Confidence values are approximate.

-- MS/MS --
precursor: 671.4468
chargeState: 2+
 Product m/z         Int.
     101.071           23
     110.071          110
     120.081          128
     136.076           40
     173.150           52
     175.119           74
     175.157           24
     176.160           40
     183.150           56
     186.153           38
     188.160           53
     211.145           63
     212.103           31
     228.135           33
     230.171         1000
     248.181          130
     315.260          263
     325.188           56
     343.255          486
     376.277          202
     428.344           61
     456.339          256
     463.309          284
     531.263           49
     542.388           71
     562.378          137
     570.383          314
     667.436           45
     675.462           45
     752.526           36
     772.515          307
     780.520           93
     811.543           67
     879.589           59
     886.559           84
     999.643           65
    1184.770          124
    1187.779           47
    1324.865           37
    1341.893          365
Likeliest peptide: (tmt)-LLNPLVSK(tmt) (prob. 90%); alternatively (tmt)-ILNPLVSK(tmt) (prob. 5%)
Elemental formula: C57[13C]8H114N12[15N]2O15 | Calculated mass: 1340.8797 Da | Precursor error: -0.5 ppm | Cleavages seen: 7 of 7 | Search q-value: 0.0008 | Neutral mass: 1340.879 Da | Stretches of unproven order: none
Ions assigned for the leading candidate: int(PL-CO) (183.150), int(PL) (211.145), int(NP) (212.103), int(LN) (228.135), cleaved tag (230.171), a(1) (315.260), int(LNP) (325.188), b(1) (343.255), y(1) (376.277), a(2) (428.344), b(2) (456.339), y(2) (463.309), a(3) (542.388), y(3) (562.378), b(3) (570.383), b(4) (667.436), y(4) (675.462), a(5) (752.526), y(5) (772.515), b(5) (780.520), b(6) (879.589), y(6) (886.559), y(7) (999.643), parent (1341.893)

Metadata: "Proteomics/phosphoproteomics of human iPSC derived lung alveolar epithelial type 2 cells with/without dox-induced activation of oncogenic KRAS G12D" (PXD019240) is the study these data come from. Origin (species): Homo sapiens. Conditions of this sample: strain: iPSC line with NKX2-1 GFP and SFTPC tdTomato reporters; material: iPSC-derived alveolar epithelial type 2 cells; genotype: doxycycline-inducible KRAS G12D in AAVS1; extract: whole proteome; tmt mix: doxycycline vs vehicle. Digestion of the proteins employed trypsin. Spectrometer: Q Exactive HF-X. Peaks come from MaxQuant's processed lists, in which most multiply charged fragments are given as 1+.